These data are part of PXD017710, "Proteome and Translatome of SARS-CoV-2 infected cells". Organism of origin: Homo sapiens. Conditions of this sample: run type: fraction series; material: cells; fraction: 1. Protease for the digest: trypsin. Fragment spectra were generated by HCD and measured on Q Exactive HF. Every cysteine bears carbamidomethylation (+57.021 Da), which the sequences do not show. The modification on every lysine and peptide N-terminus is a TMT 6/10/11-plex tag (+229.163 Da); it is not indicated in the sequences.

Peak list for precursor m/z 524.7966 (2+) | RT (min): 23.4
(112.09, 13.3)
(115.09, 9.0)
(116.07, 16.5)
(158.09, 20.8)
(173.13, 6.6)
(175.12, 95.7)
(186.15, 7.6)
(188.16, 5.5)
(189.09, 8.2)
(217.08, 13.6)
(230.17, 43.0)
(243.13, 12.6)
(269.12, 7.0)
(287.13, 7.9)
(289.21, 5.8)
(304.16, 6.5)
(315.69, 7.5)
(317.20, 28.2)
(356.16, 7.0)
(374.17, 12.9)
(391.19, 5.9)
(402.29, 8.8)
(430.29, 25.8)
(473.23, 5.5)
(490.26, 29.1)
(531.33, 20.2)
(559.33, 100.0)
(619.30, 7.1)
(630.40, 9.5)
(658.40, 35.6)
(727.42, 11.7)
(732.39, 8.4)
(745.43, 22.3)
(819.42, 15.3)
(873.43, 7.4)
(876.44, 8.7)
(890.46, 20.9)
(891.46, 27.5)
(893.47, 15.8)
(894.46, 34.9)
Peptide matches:
- SLEVSER - fairly high, 95%
- SIEVSER - very low, 5%
I/L variants: identical fragment masses.
Mods: only the fixed ones | Formula: C41[13C]4H78N11[15N]O16 | Calculated mass: 1047.5763 Da | Share of listed intensity explained: 74% | Bonds covered: 6 of 6 | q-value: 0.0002 | Observed mass: 1047.579 Da | Residues the ladder does not order: none
Peak assignments, assuming the first:
  112.09 Imm-R-NH3
  158.09 y1-NH3
  175.12 y1
  189.09 int SE-CO
  217.08 int SE
  230.17 tag ion
  243.13 int LE
  287.13 y2-NH3
  289.21 a1
  304.16 y2
  317.20 b1
  374.17 y3-NH3
  391.19 y3
  402.29 a2
  430.29 b2
  473.23 y4-NH3
  490.26 y4
  531.33 a3
  559.33 b3
  619.30 y5
  630.40 a4
  658.40 b4
  727.42 b5-H2O
  732.39 y6
  745.43 b5